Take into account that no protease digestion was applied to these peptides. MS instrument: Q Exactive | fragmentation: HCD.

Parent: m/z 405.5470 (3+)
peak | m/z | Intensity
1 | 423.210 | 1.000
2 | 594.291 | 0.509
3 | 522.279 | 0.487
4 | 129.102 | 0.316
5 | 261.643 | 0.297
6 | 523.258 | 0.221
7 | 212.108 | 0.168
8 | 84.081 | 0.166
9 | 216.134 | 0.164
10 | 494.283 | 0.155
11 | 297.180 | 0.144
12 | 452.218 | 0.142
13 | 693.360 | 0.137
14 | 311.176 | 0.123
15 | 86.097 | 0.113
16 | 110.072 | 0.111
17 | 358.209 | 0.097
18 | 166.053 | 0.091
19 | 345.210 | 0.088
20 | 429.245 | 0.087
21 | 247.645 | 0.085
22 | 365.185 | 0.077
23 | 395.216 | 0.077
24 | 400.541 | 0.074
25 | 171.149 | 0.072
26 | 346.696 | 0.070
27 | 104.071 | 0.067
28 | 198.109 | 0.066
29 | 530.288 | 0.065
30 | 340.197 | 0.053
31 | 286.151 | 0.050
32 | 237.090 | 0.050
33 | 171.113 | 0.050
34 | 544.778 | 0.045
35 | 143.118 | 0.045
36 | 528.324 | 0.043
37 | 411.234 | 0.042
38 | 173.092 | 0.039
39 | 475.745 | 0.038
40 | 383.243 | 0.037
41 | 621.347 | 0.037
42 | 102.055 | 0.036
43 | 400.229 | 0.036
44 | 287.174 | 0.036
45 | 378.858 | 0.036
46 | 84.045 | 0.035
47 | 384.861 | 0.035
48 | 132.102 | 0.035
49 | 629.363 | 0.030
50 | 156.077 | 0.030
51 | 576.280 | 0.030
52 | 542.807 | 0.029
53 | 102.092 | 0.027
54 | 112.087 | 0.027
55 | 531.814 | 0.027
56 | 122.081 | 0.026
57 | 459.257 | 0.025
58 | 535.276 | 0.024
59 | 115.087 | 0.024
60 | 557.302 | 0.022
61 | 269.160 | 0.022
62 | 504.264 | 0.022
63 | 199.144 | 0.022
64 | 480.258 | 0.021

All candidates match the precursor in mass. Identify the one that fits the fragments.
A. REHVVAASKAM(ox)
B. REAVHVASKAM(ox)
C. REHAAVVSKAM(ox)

Result: A, REHVVAASKAM(ox). Ion types: b and y; matched: 15 for A, 7 for B and 7 for C.

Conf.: almost certain, 99%
Fragment ions: 423.210 [b3], 594.291 [y6], 522.279 [b4], 261.643 [b4²⁺], 523.258 [y5], 212.108 [b3²⁺], 84.081 [imm. K-NH3], 216.134 [internal SK], 494.283 [a4], 452.218 [y4], 693.360 [y7], 311.176 [b5²⁺], 110.072 [imm. H], 358.209 [internal AASK], 166.053 [y1], 365.185 [y3], 395.216 [a3], 171.149 [internal VV-CO], 346.696 [b6²⁺], 286.151 [b2], 237.090 [y2], 171.113 [internal VA], 143.118 [internal VA-CO], 173.092 [y2-CH4SO], 621.347 [b5], 102.055 [imm. E], 287.174 [internal ASK], 84.045 [imm. E-H2O], 629.363 [y7-CH4SO], 576.280 [y6-H2O], 112.087 [imm. R-NH3], 459.257 [y5-CH4SO], 269.160 [internal ASK-H2O], 504.264 [b4-H2O], 199.144 [internal VV]